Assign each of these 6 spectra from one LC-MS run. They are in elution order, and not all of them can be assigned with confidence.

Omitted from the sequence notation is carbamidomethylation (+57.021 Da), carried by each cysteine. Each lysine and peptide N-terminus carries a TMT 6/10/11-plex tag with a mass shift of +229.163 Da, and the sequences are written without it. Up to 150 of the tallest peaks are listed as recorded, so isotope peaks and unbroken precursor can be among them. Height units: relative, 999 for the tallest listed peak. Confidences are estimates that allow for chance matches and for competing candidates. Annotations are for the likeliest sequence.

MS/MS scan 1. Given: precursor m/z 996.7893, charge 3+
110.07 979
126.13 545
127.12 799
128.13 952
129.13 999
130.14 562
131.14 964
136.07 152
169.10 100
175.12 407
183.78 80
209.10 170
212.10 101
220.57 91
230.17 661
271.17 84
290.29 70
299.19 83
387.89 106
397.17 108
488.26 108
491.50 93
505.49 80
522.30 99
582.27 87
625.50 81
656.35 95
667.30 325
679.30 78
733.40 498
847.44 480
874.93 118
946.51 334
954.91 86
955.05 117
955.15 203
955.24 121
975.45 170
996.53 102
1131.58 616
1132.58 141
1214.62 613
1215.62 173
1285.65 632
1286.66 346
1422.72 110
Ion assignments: imm. H (110.07), tag reporter (126.13), tag reporter (127.12), tag reporter (128.13), tag reporter (129.13), tag reporter (130.14), tag reporter (131.14), imm. Y (136.07), y(1)+ (175.12), int HA (209.10), int NP (212.10), cleaved tag (230.17), y(2)-NH3+ (271.17), b(1)+ (397.17), y(4)+ (522.30), b(5)-H3PO4+ (656.35), b(4)+ (667.30), y(6)+ (733.40), y(7)+ (847.44), y(8)+ (946.51), y(10)+ (1131.58), y(10)+ isotope (1132.58), y(11)-CH4SO+ (1214.62), y(11)-CH4SO+ isotope (1215.62), y(12)-CH4SO+ (1285.65), y(12)-CH4SO+ isotope (1286.66), y(13)-CH4SO+ (1422.72)
What it could be:
- S[Phospho]GNVSTSSEQAGSHAM[Oxidation]GQVNPNAYLR picked at isotope +1: 75%
- SGNVS[Phospho]TSSEQAGSHAM[Oxidation]GQVNPNAYLR picked at isotope +1: 10%
- none of these: 15%
Localization is not certain.

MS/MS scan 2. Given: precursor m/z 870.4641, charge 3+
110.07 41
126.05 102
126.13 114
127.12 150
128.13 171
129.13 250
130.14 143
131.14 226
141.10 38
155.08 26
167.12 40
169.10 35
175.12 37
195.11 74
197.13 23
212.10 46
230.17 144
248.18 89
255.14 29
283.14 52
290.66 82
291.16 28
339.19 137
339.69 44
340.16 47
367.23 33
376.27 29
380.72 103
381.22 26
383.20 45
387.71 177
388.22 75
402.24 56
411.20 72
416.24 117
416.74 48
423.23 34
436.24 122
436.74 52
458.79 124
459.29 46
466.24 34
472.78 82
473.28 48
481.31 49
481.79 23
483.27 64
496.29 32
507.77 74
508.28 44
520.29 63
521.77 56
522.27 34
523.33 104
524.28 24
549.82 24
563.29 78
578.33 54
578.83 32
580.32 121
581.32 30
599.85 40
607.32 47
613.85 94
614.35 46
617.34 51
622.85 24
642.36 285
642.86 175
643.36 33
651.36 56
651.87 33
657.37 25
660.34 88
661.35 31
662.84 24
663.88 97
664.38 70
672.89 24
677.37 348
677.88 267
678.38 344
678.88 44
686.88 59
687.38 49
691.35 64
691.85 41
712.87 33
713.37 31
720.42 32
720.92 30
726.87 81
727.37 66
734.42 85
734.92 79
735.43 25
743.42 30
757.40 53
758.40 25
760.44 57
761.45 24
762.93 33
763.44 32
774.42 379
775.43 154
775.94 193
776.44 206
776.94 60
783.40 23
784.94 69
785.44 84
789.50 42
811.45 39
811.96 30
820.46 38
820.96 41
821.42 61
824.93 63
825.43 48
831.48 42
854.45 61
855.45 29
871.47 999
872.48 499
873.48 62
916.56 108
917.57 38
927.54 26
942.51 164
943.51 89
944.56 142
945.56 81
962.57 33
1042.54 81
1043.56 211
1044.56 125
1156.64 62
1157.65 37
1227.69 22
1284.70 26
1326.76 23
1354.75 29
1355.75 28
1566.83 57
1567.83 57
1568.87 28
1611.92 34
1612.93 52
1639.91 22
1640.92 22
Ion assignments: imm. H (110.07), tag reporter (126.13), tag reporter (127.12), tag reporter (128.13), tag reporter (129.13), tag reporter (130.14), tag reporter (131.14), int PA-CO (141.10), int PG (155.08), int PP-CO (167.12), int PA (169.10), y(1)+ (175.12), int PP (195.11), int PGG (212.10), cleaved tag (230.17), y(2)-NH3+ (255.14), int PGGA (283.14), y(6)++ (290.66), y(6)++ isotope (291.16), y(7)++ (339.19), y(7)++ isotope (339.69), int PGGAG (340.16), b(1)+ (367.23), b(5)-H3PO4++ (380.72), b(5)-H3PO4++ isotope (381.22), y(8)++ (387.71), y(8)++ isotope (388.22), int PGGAGA (411.20), b(6)-H3PO4++ (416.24), b(6)-H3PO4++ isotope (416.74), y(9)++ (436.24), y(9)++ isotope (436.74), y(5)-NH3+ (466.24), b(7)-H3PO4++ (472.78), b(7)-H3PO4++ isotope (473.28), y(5)+ (483.27), b(7)++ (521.77), b(7)++ isotope (522.27), b(2)+ (523.33), b(9)-H3PO4++ (549.82), y(6)-NH3+ (563.29), b(10)-H3PO4++ (578.33), b(10)-H3PO4++ isotope (578.83), y(6)+ (580.32), y(6)+ isotope (581.32), b(11)-H3PO4++ (613.85), b(11)-H3PO4++ isotope (614.35), b(12)-H3PO4++ (642.36), b(12)-H3PO4++ isotope (642.86), b(12)-H3PO4++ 2nd isotope (643.36), y(7)-NH3+ (660.34), y(7)-NH3+ isotope (661.35), b(11)++ (662.84), y(7)+ (677.37), y(7)+ isotope (678.38), b(12)++ (691.35), b(12)++ isotope (691.85), b(13)++ (726.87), b(13)++ isotope (727.37), b(14)-H3PO4++ (734.42), b(14)-H3PO4++ isotope (734.92), b(14)-H3PO4++ 2nd isotope (735.43), y(8)-NH3+ (757.40), y(8)-NH3+ isotope (758.40), b(5)-H3PO4+ (760.44), b(5)-H3PO4+ isotope (761.45), y(8)+ (774.42), y(8)+ isotope (775.43), b(14)++ (783.40), b(15)-H3PO4++ (784.94), b(15)-H3PO4++ isotope (785.44), b(16)-H3PO4++ (820.46), b(16)-H3PO4++ isotope (820.96), b(15)-H2O++ (824.93), b(15)-H2O++ isotope (825.43), b(6)-H3PO4+ (831.48), y(9)-NH3+ (854.45), y(9)-NH3+ isotope (855.45), y(10)+ (942.51), y(10)+ isotope (943.51), b(7)-H3PO4+ (944.56), b(7)-H3PO4+ isotope (945.56), b(7)+ (1042.54), y(11)+ (1043.56), y(11)+ isotope (1044.56), y(12)+ (1156.64), y(12)+ isotope (1157.65), y(13)+ (1227.69), y(14)+ (1284.70), b(13)-H3PO4+ (1354.75), b(13)-H3PO4+ isotope (1355.75), y(18)+ (1566.83), y(18)+ isotope (1567.83), b(15)-H3PO4+ (1568.87), b(16)-H3PO4+ (1639.91), b(16)-H3PO4+ isotope (1640.92)
What it could be:
- HRPAS[Phospho]ALPGGAGALTAPPPPPGGPR picked at isotope +1: 99%
Theoretical neutral mass: 2607.3638 Da | Share of listed intensity explained: 64%

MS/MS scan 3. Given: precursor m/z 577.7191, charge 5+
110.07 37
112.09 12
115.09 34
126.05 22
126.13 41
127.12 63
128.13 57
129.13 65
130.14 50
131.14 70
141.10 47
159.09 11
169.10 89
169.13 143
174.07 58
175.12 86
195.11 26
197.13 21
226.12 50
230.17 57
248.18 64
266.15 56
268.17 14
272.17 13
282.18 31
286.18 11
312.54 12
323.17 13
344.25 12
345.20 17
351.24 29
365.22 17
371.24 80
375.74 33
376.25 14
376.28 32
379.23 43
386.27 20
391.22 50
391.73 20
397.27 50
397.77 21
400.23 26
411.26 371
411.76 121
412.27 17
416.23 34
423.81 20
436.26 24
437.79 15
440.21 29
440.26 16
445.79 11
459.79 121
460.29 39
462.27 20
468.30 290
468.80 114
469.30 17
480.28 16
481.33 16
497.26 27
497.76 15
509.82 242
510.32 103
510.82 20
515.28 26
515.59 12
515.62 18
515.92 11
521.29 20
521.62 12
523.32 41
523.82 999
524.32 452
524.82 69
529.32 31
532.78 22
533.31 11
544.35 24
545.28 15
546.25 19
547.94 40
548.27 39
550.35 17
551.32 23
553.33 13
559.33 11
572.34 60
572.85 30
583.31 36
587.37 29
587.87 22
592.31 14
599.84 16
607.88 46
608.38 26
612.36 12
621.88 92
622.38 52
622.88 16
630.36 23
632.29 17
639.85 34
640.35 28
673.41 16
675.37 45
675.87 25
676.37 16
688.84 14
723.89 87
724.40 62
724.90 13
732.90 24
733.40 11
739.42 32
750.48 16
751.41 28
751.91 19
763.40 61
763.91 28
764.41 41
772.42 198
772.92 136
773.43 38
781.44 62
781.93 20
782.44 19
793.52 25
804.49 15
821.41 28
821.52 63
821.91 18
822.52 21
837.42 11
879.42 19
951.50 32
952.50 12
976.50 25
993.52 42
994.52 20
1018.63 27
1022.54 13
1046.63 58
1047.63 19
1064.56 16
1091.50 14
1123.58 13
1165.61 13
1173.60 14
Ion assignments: imm. R-NH3 (112.09), tag reporter (126.13), tag reporter (127.12), tag reporter (128.13), tag reporter (129.13), tag reporter (130.14), tag reporter (131.14), int AP-CO (141.10), int AP (169.10), int PV-CO (169.13), y(1)+ (175.12), int PP (195.11), int PV (197.13), int PQ (226.12), cleaved tag (230.17), int PPA (266.15), int PVA (268.17), b(3)-NH3++ (282.18), int ALT (286.18), int PQP (323.17), int PPVA (365.22), y(3)+ (371.24), b(5)++ (375.74), b(5)++ isotope (376.25), int PPAL (379.23), b(1)+ (386.27), y(8)-H3PO4++ (391.22), y(8)-H3PO4++ isotope (391.73), b(6)++ (411.26), b(6)++ isotope (411.76), b(6)++ 2nd isotope (412.27), int PPVAA (436.26), y(8)++ (440.21), y(4)-H3PO4+ (440.26), b(7)++ (459.79), b(7)++ isotope (460.29), int PVPPA (462.27), int PPALT (480.28), y(10)-H3PO4++ (497.26), y(10)-H3PO4++ isotope (497.76), y(15)+++ (515.59), y(15)+++ isotope (515.92), b(8)++ (523.82), b(8)++ isotope (524.32), b(8)++ 2nd isotope (524.82), y(11)-H3PO4++ (532.78), int PPVAAP (533.31), y(10)++ (546.25), y(16)+++ (547.94), y(16)+++ isotope (548.27), int PPALTA (551.32), b(9)++ (572.34), b(9)++ isotope (572.85), y(12)-H3PO4++ (583.31), b(10)++ (621.88), b(10)++ isotope (622.38), b(10)++ 2nd isotope (622.88), y(12)++ (632.29), y(13)-H3PO4++ (639.85), y(13)-H3PO4++ isotope (640.35), y(14)-H3PO4++ (675.37), y(14)-H3PO4++ isotope (675.87), y(14)-H3PO4++ 2nd isotope (676.37), y(13)++ (688.84), y(15)-H3PO4++ (723.89), y(15)-H3PO4++ isotope (724.40), y(15)-H3PO4++ 2nd isotope (724.90), b(5)+ (750.48), y(16)-H3PO4++ (772.42), y(16)-H3PO4++ isotope (772.92), y(16)-H3PO4++ 2nd isotope (773.43), y(8)-H3PO4+ (781.44), y(8)-H3PO4+ isotope (782.44), a(6)+ (793.52), b(6)-NH3+ (804.49), y(16)++ (821.41), b(6)+ (821.52), y(16)++ isotope (821.91), b(6)+ isotope (822.52), y(8)+ (879.42), y(10)-H3PO4+ (993.52), y(10)-H3PO4+ isotope (994.52), a(8)+ (1018.63), b(8)+ (1046.63), b(8)+ isotope (1047.63), y(11)-H3PO4+ (1064.56), y(10)+ (1091.50), y(12)-H3PO4+ (1165.61)
What it could be:
- RPPVAAPQPVPPALTAPDGAGRS[Phospho]PVR picked at isotope +1: 99%
Theoretical neutral mass: 2882.5483 Da | Share of listed intensity explained: 71%

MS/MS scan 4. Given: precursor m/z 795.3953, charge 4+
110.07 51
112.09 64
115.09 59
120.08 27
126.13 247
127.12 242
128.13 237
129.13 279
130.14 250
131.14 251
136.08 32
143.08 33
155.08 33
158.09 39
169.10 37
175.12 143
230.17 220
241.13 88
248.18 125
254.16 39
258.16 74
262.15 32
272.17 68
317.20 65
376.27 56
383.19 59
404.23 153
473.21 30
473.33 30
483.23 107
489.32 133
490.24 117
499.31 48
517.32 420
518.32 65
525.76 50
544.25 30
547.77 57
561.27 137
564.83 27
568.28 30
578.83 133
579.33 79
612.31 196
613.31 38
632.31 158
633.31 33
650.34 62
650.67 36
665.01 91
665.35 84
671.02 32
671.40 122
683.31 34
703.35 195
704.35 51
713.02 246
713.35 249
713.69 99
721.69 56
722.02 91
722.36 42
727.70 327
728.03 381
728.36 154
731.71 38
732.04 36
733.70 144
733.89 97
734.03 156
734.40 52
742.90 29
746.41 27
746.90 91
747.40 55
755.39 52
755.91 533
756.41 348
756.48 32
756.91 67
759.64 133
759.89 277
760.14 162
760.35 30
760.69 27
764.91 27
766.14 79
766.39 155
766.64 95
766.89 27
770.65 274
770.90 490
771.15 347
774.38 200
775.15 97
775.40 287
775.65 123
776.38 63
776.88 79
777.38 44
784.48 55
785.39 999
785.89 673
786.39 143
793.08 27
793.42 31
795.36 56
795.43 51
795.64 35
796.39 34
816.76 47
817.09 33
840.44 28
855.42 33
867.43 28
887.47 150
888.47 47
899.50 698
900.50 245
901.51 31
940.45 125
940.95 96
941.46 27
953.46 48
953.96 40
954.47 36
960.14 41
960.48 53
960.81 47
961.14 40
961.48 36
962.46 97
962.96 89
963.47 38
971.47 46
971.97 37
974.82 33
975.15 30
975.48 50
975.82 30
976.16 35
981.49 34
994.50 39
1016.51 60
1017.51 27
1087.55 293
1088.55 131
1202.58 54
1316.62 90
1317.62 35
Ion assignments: imm. R-NH3 (112.09), int AA-CO (115.09), tag reporter (126.13), tag reporter (127.12), tag reporter (128.13), tag reporter (129.13), tag reporter (130.14), tag reporter (131.14), int AA (143.08), int PG (155.08), y(1)-NH3+ (158.09), y(1)+ (175.12), cleaved tag (230.17), int RP (254.16), int TR (258.16), y(2)+ (262.15), b(1)+ (317.20), int PGID (383.19), b(2)+ (404.23), y(5)-NH3+ (473.21), int PRND (483.23), a(3)+ (489.32), y(5)+ (490.24), b(3)-H2O+ (499.31), b(3)+ (517.32), b(3)+ isotope (518.32), y(6)-NH3+ (544.25), y(6)+ (561.27), b(9)++ (578.83), b(9)++ isotope (579.33), y(7)+ (632.31), y(7)+ isotope (633.31), b(5)+ (671.40), int PRNDAE (683.31), y(8)+ (703.35), y(8)+ isotope (704.35), b(13)-H3PO4++ (755.91), b(13)-H3PO4++ isotope (756.41), a(6)+ (756.48), b(13)-H3PO4++ 2nd isotope (756.91), y(22)+++ (760.35), y(22)+++ isotope (760.69), precursor-H3PO4++++ (770.65), precursor-H3PO4++++ isotope (770.90), precursor-H3PO4++++ 2nd isotope (771.15), y(9)+ (774.38), y(16)-H2O++ (776.38), y(16)-NH3++ (776.88), y(16)-NH3++ isotope (777.38), b(6)+ (784.48), y(16)++ (785.39), y(16)++ isotope (785.89), y(16)++ 2nd isotope (786.39), y(10)+ (887.47), y(10)+ isotope (888.47), b(7)+ (899.50), b(7)+ isotope (900.50), b(7)+ 2nd isotope (901.51), y(20)-H3PO4++ (962.46), y(20)-H3PO4++ isotope (962.96), y(20)-H3PO4++ 2nd isotope (963.47), y(11)+ (1016.51), y(12)+ (1087.55), y(12)+ isotope (1088.55), y(13)+ (1202.58), y(14)+ (1316.62), y(14)+ isotope (1317.62)
What it could be:
- SSLPGIDTRPSTS[Phospho]PRNDAELAAAAGGNSR picked at isotope +1: 98%
Theoretical neutral mass: 3176.5414 Da | Share of listed intensity explained: 63%

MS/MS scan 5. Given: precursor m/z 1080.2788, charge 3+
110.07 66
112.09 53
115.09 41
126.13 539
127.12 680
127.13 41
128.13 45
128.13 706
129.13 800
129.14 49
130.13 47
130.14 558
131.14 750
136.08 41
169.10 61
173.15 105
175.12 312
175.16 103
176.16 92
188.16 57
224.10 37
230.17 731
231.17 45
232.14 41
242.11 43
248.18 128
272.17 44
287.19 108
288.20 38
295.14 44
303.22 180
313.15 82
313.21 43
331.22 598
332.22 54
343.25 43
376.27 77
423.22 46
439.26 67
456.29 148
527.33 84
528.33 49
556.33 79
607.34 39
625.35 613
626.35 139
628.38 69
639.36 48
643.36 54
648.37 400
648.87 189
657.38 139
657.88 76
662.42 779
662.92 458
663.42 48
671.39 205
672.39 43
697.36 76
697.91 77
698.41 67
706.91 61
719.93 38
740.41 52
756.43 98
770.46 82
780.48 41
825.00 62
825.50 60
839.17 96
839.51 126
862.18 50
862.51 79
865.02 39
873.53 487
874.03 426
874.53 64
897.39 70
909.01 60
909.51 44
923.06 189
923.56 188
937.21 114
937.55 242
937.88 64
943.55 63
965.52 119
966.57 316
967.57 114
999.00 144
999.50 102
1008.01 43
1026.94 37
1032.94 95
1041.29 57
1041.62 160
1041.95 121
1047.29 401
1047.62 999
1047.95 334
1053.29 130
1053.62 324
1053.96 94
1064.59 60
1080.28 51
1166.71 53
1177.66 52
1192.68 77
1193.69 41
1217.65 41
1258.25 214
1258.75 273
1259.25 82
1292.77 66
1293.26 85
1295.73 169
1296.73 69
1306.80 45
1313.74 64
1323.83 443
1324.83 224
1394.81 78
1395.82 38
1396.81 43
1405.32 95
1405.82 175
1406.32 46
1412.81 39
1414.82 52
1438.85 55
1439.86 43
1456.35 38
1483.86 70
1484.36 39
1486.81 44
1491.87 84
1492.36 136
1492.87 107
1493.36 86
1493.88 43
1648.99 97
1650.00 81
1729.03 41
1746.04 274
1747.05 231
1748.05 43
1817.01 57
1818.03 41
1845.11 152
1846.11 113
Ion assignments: imm. R-NH3 (112.09), tag reporter (126.13), tag reporter (127.12), tag reporter (127.13), tag reporter (128.13), tag reporter (128.13), tag reporter (129.13), tag reporter (129.14), tag reporter (130.13), tag reporter (130.14), tag reporter (131.14), int AP (169.10), y(1)+ (175.12), cleaved tag (230.17), cleaved tag isotope (231.17), y(2)+ (288.20), a(1)+ (303.22), b(1)+ (331.22), b(1)+ isotope (332.22), int PPLD (423.22), y(4)-NH3+ (439.26), y(4)+ (456.29), y(5)+ (527.33), y(5)+ isotope (528.33), b(3)+ (556.33), b(4)-H3PO4+ (625.35), b(4)-H3PO4+ isotope (626.35), y(6)+ (628.38), b(8)-H3PO4++ (648.37), b(8)-H3PO4++ isotope (648.87), y(10)++ (662.42), y(10)++ isotope (662.92), y(10)++ 2nd isotope (663.42), int PKTD (671.39), int PKTD isotope (672.39), b(8)++ (697.36), b(9)-H3PO4++ (697.91), b(9)-H3PO4++ isotope (698.41), y(11)++ (719.93), y(7)+ (756.43), int PKTDV (770.46), int PPLDK (780.48), y(13)++ (825.00), y(13)++ isotope (825.50), y(14)++ (873.53), y(14)++ isotope (874.03), y(14)++ 2nd isotope (874.53), b(13)-H3PO4++ (909.01), b(13)-H3PO4++ isotope (909.51), y(15)++ (923.06), y(15)++ isotope (923.56), y(9)+ (966.57), y(9)+ isotope (967.57), precursor-H3PO4+++ (1047.29), precursor-H3PO4+++ isotope (1047.62), precursor-H3PO4+++ 2nd isotope (1047.95), y(19)++ (1258.25), y(19)++ isotope (1258.75), y(19)++ 2nd isotope (1259.25), y(20)-H3PO4++ (1292.77), y(20)-H3PO4++ isotope (1293.26), b(8)-H3PO4+ (1295.73), b(8)-H3PO4+ isotope (1296.73), y(10)-NH3+ (1306.80), y(10)+ (1323.83), y(10)+ isotope (1324.83), b(9)-H3PO4+ (1394.81), b(9)-H3PO4+ isotope (1395.82), b(9)-H3PO4+ 2nd isotope (1396.81), y(22)-H3PO4++ (1405.32), y(22)-H3PO4++ isotope (1405.82), y(22)-H3PO4++ 2nd isotope (1406.32), y(11)+ (1438.85), y(11)+ isotope (1439.86), y(13)+ (1648.99), y(13)+ isotope (1650.00), y(14)-NH3+ (1729.03), y(14)+ (1746.04), y(14)+ isotope (1747.05), y(14)+ 2nd isotope (1748.05), b(13)-H3PO4+ (1817.01), b(13)-H3PO4+ isotope (1818.03), y(15)+ (1845.11), y(15)+ isotope (1846.11)
What it could be:
- TPQS[Phospho]PKTDVPPLDKPLQTAPALR picked at isotope +1: 65%
- TPQSPKT[Phospho]DVPPLDKPLQTAPALR picked at isotope +1: 35%
Localization is not certain.

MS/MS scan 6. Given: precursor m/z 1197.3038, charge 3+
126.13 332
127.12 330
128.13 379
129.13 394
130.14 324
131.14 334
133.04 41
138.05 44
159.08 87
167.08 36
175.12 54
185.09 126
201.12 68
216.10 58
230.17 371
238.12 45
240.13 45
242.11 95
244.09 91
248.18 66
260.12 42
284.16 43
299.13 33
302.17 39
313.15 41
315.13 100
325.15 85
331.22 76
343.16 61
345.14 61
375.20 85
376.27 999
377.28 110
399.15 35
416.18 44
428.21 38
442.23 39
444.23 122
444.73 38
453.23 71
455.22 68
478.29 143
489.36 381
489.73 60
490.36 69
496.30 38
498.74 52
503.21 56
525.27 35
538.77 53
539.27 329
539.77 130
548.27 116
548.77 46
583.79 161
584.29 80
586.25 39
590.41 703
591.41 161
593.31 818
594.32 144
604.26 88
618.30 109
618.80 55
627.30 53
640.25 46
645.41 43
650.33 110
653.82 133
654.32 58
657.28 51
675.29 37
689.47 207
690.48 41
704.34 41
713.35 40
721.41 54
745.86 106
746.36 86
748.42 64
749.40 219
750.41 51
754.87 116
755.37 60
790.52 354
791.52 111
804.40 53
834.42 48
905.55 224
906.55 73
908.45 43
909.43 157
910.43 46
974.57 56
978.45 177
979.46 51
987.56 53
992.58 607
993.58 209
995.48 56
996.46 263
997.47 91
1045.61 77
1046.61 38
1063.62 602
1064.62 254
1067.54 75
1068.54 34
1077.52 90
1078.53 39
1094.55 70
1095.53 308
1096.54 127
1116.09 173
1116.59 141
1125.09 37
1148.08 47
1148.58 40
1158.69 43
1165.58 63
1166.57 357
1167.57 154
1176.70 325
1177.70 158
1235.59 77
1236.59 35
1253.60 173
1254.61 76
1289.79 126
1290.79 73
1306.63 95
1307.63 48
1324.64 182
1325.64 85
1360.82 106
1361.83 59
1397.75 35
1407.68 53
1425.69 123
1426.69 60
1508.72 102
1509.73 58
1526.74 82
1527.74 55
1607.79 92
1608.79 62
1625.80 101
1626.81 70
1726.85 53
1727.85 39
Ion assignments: tag reporter (126.13), tag reporter (127.12), tag reporter (128.13), tag reporter (129.13), tag reporter (130.14), tag reporter (131.14), imm. C(cam) (133.04), int AS (159.08), int TV (201.12), int TN (216.10), cleaved tag (230.17), int SAT-H2O (242.11), int NE (244.09), int SAT (260.12), int TTV-H2O (284.16), int TTV (302.17), int NEA (315.13), b(1)+ (331.22), int TNE (345.14), y(1)+ (376.27), y(1)+ isotope (377.28), int TNEA (416.18), int NEAL (428.21), b(2)+ (478.29), y(2)+ (489.36), y(2)+ isotope (490.36), y(3)+ (590.41), y(3)+ isotope (591.41), b(3)+ (593.31), b(3)+ isotope (594.32), b(4)+ (650.33), y(4)+ (689.47), y(4)+ isotope (690.48), a(5)+ (721.41), b(5)+ (749.40), b(5)+ isotope (750.41), y(5)+ (790.52), y(5)+ isotope (791.52), y(6)+ (905.55), y(6)+ isotope (906.55), b(6)+ (909.43), b(6)+ isotope (910.43), y(7)-H2O+ (974.57), b(7)-H2O+ (978.45), b(7)-H2O+ isotope (979.46), y(7)+ (992.58), y(7)+ isotope (993.58), b(7)+ (996.46), b(7)+ isotope (997.47), y(8)-H2O+ (1045.61), y(8)-H2O+ isotope (1046.61), y(8)+ (1063.62), y(8)+ isotope (1064.62), a(8)+ (1067.54), a(8)+ isotope (1068.54), b(8)-H2O+ (1077.52), b(8)-H2O+ isotope (1078.53), b(8)+ (1095.53), b(8)+ isotope (1096.54), y(9)-H2O+ (1158.69), b(9)+ (1166.57), b(9)+ isotope (1167.57), y(9)+ (1176.70), y(9)+ isotope (1177.70), b(10)-H2O+ (1235.59), b(10)-H2O+ isotope (1236.59), b(10)+ (1253.60), b(10)+ isotope (1254.61), y(10)+ (1289.79), y(10)+ isotope (1290.79), b(11)-H2O+ (1306.63), b(11)-H2O+ isotope (1307.63), b(11)+ (1324.64), b(11)+ isotope (1325.64), y(11)+ (1360.82), y(11)+ isotope (1361.83), b(12)-H2O+ (1407.68), b(12)+ (1425.69), b(12)+ isotope (1426.69), b(13)-H2O+ (1508.72), b(13)-H2O+ isotope (1509.73), b(13)+ (1526.74), b(13)+ isotope (1527.74), b(14)-H2O+ (1607.79), b(14)-H2O+ isotope (1608.79), b(14)+ (1625.80), b(14)+ isotope (1626.81), b(15)+ (1726.85), b(15)+ isotope (1727.85)
What it could be:
- TFN[Deamidated]GVCSVASATTVTGTTNEALLASDTVTLK picked at isotope +1: 90%
Theoretical neutral mass: 3587.8646 Da | Share of listed intensity explained: 77%

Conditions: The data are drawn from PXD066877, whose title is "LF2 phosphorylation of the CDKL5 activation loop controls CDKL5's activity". Species sampled: Chlamydomonas reinhardtii. Conditions of this sample: method: TMT 6-plex, Q Exactive Plus. The proteins were cleaved with trypsin. Precursors were fragmented using HCD.